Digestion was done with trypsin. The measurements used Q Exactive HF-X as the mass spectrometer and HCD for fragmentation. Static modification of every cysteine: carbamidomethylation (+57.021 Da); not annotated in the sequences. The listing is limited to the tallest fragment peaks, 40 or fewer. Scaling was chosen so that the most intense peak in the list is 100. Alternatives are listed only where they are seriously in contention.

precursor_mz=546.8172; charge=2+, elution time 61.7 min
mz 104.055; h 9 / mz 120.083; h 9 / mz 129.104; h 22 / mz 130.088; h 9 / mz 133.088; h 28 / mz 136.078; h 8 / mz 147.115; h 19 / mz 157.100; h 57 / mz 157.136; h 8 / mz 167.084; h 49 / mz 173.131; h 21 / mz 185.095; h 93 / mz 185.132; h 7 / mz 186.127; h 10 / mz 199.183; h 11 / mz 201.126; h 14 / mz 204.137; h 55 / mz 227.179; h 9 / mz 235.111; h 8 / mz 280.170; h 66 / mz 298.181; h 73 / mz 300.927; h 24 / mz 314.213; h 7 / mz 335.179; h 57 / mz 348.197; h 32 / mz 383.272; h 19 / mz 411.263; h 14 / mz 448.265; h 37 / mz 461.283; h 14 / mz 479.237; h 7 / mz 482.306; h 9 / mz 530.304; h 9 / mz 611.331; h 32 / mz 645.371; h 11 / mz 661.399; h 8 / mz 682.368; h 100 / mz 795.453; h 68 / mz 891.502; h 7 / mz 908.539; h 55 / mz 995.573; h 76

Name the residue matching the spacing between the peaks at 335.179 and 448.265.
The gap is 113.086, which matches leucine or isoleucine (L/I), residue mass 113.084.

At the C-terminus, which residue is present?
Lysine, symbol K.

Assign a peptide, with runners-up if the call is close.
  PSLIAYLMGK	near certain

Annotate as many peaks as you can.
147.12 -> y1, 204.14 -> y2, 335.18 -> y3, 448.27 -> y4, 611.33 -> y5, 682.37 -> y6, 795.45 -> y7, 908.54 -> y8, 995.57 -> y9, 185.10 -> b2, 298.18 -> b3, 411.26 -> b4, 482.31 -> b5, 645.37 -> b6, 129.10 -> y1-H2O, 130.09 -> y1-NH3, 186.13 -> y2-H2O, 167.08 -> b2-H2O, 280.17 -> b3-H2O, 157.10 -> a2, 383.27 -> a4, 157.14 -> internal IA-CO, 173.13 -> internal SL-CO, 185.13 -> internal IA, 199.18 -> internal LI-CO, 201.13 -> internal SL, 227.18 -> internal LI, 235.11 -> internal AY, 314.21 -> internal SLI, 348.20 -> internal IAY, 461.28 -> internal LIAY, 479.24 -> internal AYLM, 104.06 -> immonium M, 136.08 -> immonium Y

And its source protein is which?
Acetate kinase (ackA, A0A2R8A1N6, Carnobacterium divergens), residues 246 to 255; the same sequence is also encoded elsewhere (other genes: 1).

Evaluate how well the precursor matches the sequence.
m/z calculated: 546.8097. Resulting error: +13.7 ppm.

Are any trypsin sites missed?
No missed cleavages.

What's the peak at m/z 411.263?
The peak at m/z 411.263 is assigned to b4, which represents the first 4 residues (PSLI), charge 1+.